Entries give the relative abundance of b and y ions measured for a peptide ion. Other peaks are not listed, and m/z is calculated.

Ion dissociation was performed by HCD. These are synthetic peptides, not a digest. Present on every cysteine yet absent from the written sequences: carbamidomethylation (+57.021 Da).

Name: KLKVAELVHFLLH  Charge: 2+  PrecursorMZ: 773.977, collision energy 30
156.077,100% "y1"
242.186,10% "b2"
269.161,26% "y2"
370.281,9% "b3"
382.245,9% "y3"
469.350,7% "b4"
509.824,5% "b9++"
529.313,7% "y4"
540.387,3% "b5"
583.358,17% "b10++"
639.900,20% "b11++"
653.388,26% "y11++"
666.372,14% "y5"
669.429,5% "b6"
696.442,20% "b12++"
709.930,7% "y12++"
782.513,6% "b7"
878.525,6% "y7"
881.582,9% "b8"
1007.567,8% "y8"
1018.641,5% "b9"
1078.604,20% "y9"
1165.709,6% "b10"
1177.673,15% "y10"
1278.793,9% "b11"
1305.768,5% "y11"
1391.877,14% "b12"

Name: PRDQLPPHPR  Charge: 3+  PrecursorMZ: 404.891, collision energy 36
175.119,100% "y1"
249.127,23% "b4++"
253.645,5% "y4++"
254.161,6% "b2"
272.172,66% "y2"
369.188,30% "b3"
409.231,6% "y3"
497.247,76% "b4"
506.283,78% "y4"
603.336,47% "y5"
610.331,29% "b5"

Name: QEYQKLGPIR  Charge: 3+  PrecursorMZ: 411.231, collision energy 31
175.119,18% "y1"
193.132,11% "y3++"
221.642,3% "y4++"
258.108,2% "b2"
278.184,1% "y5++"
288.203,7% "y2"
342.232,7% "y6++"
385.256,29% "y3"
406.261,2% "y7++"
421.172,5% "b3"
442.277,100% "y4"
487.793,5% "y8++"
552.314,2% "y9++"
555.361,47% "y5"
683.456,17% "y6"
811.515,2% "y7"

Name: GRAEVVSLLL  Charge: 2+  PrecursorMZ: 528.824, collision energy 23
132.102,8% "y1"
214.130,1% "b2"
245.186,25% "y2"
306.677,1% "b6++"
350.193,3% "b7++"
358.270,1% "y3"
406.735,28% "b8++"
445.302,2% "y4"
463.277,22% "b9++"
513.278,2% "b5"
544.370,1% "y5"
612.346,9% "b6"
699.378,18% "b7"
812.462,100% "b8"
925.547,21% "b9"